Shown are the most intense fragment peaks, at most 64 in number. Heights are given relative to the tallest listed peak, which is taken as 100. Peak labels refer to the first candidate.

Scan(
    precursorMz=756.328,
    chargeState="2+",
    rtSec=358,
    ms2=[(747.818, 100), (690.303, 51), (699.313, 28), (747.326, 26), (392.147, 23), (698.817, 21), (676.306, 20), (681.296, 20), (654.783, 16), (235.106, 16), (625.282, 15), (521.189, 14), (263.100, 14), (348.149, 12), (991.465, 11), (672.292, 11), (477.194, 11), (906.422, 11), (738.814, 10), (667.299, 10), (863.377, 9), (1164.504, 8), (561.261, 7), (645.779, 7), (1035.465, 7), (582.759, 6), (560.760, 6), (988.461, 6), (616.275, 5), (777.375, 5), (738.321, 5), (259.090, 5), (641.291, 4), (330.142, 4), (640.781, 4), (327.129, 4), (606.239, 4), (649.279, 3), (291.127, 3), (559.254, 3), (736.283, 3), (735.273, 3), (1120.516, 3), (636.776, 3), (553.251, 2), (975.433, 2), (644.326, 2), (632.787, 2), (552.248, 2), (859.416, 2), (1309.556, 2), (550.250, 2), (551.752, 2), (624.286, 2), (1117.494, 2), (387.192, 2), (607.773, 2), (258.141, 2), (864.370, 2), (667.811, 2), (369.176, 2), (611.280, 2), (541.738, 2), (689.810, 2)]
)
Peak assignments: {"291.127": "y3+", "348.149": "y4+", "477.194": "y5+", "606.239": "y6+", "735.273": "y7+", "863.377": "y8+", "991.465": "y9+", "1120.516": "y10+", "560.760": "y10++", "625.282": "y11++", "698.817": "y12++", "263.100": "b2+", "392.147": "b3+", "521.189": "b4+", "649.279": "b5+", "777.375": "b6+", "906.422": "b7+", "1035.465": "b8+", "1164.504": "b9+", "582.759": "b9++", "654.783": "b11++", "690.303": "b12++", "330.142": "y4-H2O+", "551.752": "y10-H2O++", "552.248": "y10-NH3++", "616.275": "y11-H2O++", "689.810": "y12-H2O++", "645.779": "b11-H2O++", "681.296": "b12-H2O++", "235.106": "a2+", "747.326": "parent-H2O++", "747.818": "parent-NH3++", "561.261": "y10++ isotope", "699.313": "y12++ isotope"}
Candidate: DFEEKKEEEGSAN, probability 99%
Mods: none | Chemical formula: C62H94N16O28 | Calculated monoisotopic mass: 1510.6423 Da | Share of listed intensity explained: 79% | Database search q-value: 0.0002 | Protein: Chromogranin-A (Chga, P26339) | Protein's organism: Mus musculus | Observed mass: 1510.641 Da | Order taken from the database: none

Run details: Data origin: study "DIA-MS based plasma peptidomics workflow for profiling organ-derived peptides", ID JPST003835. Source organism: Mus musculus. The sample: material: pancreas; extract: endogenous peptide extract. Which protease was used? None; the peptides were measured undigested. The experiment used timsTOF HT as its mass spectrometer.